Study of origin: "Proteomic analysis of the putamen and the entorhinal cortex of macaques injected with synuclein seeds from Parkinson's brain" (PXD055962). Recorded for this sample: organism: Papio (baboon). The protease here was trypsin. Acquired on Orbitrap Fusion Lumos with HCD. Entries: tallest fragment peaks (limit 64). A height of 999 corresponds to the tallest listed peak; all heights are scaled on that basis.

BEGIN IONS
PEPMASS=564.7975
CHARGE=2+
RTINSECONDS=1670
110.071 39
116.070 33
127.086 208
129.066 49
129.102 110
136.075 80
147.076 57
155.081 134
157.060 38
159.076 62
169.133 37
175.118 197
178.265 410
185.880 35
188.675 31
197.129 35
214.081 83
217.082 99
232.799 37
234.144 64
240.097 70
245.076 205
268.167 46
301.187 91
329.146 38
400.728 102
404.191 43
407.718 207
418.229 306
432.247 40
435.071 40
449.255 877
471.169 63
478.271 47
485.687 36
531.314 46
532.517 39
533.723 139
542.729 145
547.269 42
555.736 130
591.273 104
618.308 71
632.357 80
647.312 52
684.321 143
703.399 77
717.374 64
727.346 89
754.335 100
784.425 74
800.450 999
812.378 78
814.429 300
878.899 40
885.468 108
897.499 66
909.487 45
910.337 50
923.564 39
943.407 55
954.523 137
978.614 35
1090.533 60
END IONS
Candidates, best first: {"SSGPPATLPSSK": "near certain"}
Formula: C48H81N13O18 | Precursor mass error: -1.6 ppm | Cleavages seen: 8 of 11 | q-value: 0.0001 | Neutral mass: 1127.580 Da
Marked peaks: y(1)-H2O at 129.102; a(2) at 147.076; b(2)-H2O at 157.060; b(3)-H2O at 214.081; y(2) at 234.144; b(4) at 329.146; y(8)++ at 400.728; y(4) at 418.229; y(9)++ at 449.255; y(5) at 531.314; y(6) at 632.357; y(7) at 703.399; y(8) at 800.450; y(9) at 897.499; y(10) at 954.523
Likely also present: DEAPVADGVEK, charge 2, m/z 565.27; its peaks: b(2) at 245.076; y(4) at 432.247; y(5) at 547.269; y(6) at 618.308; y(7) at 717.374; y(8) at 814.429; y(9) at 885.468